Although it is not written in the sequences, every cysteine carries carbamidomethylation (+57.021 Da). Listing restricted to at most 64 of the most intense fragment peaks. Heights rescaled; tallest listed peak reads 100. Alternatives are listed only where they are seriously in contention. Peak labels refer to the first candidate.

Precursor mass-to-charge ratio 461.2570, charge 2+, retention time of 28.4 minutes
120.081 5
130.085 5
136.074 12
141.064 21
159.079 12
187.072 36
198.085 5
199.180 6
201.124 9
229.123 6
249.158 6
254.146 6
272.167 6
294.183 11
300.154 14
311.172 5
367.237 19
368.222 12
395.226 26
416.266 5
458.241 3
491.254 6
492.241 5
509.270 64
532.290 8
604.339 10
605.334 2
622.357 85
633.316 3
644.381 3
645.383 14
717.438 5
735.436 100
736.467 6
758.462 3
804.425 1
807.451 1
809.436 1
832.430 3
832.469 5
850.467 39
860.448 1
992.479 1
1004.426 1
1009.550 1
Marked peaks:
120.081 immonium F
130.085 y1-NH3
159.079 a2
187.072 b2
294.183 y2
300.154 b3
368.222 y6(2+)
395.226 y3
491.254 y4-H2O
492.241 y4-NH3
509.270 y4
604.339 y5-H2O
605.334 y5-NH3
622.357 y5
717.438 y6-H2O
735.436 y6
832.469 y7-H2O
850.467 y7
Peptide candidates:
1. ADLLNTFK (confidence 0.99)
Modified residues: none
Calculated mass: 920.4967 Da
Mass error: +2.9 ppm
Share of listed intensity explained: 73%
Bond coverage: 6 of 7
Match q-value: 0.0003
Source protein: Isoflavone reductase-like protein (LOC101500862, A0A1S2Y8F1)

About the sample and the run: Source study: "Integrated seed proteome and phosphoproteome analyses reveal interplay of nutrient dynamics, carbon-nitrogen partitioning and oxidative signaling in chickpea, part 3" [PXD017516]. Origin (species): Cicer arietinum. Peptides were generated by digestion with trypsin. Acquired on TripleTOF 6600.